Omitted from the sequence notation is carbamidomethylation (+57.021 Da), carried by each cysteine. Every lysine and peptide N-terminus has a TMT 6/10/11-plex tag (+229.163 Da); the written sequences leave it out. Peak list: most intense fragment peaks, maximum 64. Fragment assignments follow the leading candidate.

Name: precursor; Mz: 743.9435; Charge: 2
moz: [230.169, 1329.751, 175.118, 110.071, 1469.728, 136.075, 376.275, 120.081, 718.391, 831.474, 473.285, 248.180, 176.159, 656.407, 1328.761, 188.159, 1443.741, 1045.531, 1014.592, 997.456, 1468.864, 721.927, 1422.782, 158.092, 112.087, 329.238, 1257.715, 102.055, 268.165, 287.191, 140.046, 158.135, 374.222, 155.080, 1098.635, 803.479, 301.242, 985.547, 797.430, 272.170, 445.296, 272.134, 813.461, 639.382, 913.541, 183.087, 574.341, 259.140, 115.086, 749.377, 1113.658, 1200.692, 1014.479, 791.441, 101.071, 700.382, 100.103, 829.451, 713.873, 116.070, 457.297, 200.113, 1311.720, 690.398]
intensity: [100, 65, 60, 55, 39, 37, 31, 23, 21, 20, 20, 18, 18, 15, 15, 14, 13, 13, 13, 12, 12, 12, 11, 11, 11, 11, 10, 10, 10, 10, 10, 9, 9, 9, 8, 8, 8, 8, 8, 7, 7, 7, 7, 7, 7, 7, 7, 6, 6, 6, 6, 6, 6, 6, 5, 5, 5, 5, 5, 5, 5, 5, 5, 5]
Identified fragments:
- 112.087: Imm-R-NH3
- 158.092: y1-NH3
- 175.118: y1
- 230.169: intact tag
- 259.140: y2-NH3
- 268.165: internal-LPG
- 287.191: b1
- 374.222: b2
- 445.296: a3
- 473.285: b3
- 574.341: b4
- 639.382: y6-NH3
- 656.407: y6
- 690.398: a6
- 700.382: b6-H2O
- 718.391: b6
- 803.479: a7
- 813.461: b7-H2O
- 831.474: b7
- 913.541: y9
- 985.547: b9
- 1014.592: y10
- 1098.635: b10
- 1113.658: y11
- 1200.692: y12
Shortlist:
  GSVTGSLPGLLTR 99%
PTMs: only the fixed ones
Elemental formula: C62[13C]4H116N17[15N]O20
Calculated monoisotopic mass: 1485.8718 Da
Precursor mass error: +0.4 ppm
Matched intensity: 41%
Cleavages seen: 9 of 12
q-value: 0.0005
Species: Nematostella vectensis
Measured neutral mass: 1485.872 Da

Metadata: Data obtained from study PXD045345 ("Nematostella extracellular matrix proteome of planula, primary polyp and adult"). The sample is from Nematostella vectensis. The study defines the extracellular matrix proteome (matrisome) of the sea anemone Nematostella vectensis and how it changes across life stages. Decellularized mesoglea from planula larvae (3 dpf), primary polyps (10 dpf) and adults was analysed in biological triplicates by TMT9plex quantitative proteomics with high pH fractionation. Conditions of this sample: material: decellularized mesoglea (extracellular matrix). The peptides result from digestion with trypsin. Acquisition was done on Q Exactive.